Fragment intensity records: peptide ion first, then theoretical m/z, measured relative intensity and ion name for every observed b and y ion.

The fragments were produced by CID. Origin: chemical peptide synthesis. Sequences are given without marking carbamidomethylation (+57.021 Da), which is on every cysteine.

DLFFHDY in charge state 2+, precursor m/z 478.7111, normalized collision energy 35
182.081 4 y1
229.118 33 b2
297.108 2 y2
330.661 4 b5++
364.656 9 y5++
376.187 16 b3
388.174 3 b6++
421.198 2 y6++
434.167 6 y3
523.255 1 b4
581.235 40 y4
660.314 1 b5
728.304 100 y5
775.341 4 b6

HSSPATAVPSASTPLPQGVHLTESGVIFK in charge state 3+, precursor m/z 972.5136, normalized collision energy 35
294.181 3 y2
312.130 2 b3
407.265 2 y3
563.355 3 y5
565.814 4 y10++
581.268 1 b6
615.348 1 y11++
643.859 1 y12++
650.387 5 y6
652.305 6 b7
751.373 38 b8
756.414 27 y14++
779.430 2 y7
815.415 4 b17++
843.926 1 b18++
861.483 34 y16++
880.477 10 y8
893.460 1 b19++
912.007 5 y17++
935.458 1 b10
955.523 7 y18++
993.562 5 y9
1006.495 4 b11
1018.532 5 b21++
1034.557 2 y20++
1069.055 2 b22++
1083.084 100 y21++
1093.527 2 b12
1130.620 13 y10
1132.618 16 y22++
1133.577 9 b23++
1168.136 8 y23++
1177.093 8 b24++
1194.575 10 b13
1205.604 2 b25++
1218.660 8 y24++
1229.689 4 y11
1255.138 5 b26++
1286.710 6 y12
1302.705 55 y26++
1311.680 11 b27++
1346.221 32 y27++
1385.214 8 b28++
1389.737 5 y28++
1404.712 16 b15
1511.822 19 y14
1721.958 9 y16
1785.913 1 b19

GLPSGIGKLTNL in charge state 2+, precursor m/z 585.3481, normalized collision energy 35
246.145 2 y2
347.193 1 y3
355.198 2 b4
412.219 1 b5
500.295 100 y10++
519.801 9 b11++
525.303 7 b6
645.393 8 y6
758.477 2 y7
815.499 2 y8
823.504 3 b9
902.531 1 y9
924.551 6 b10
999.583 2 y10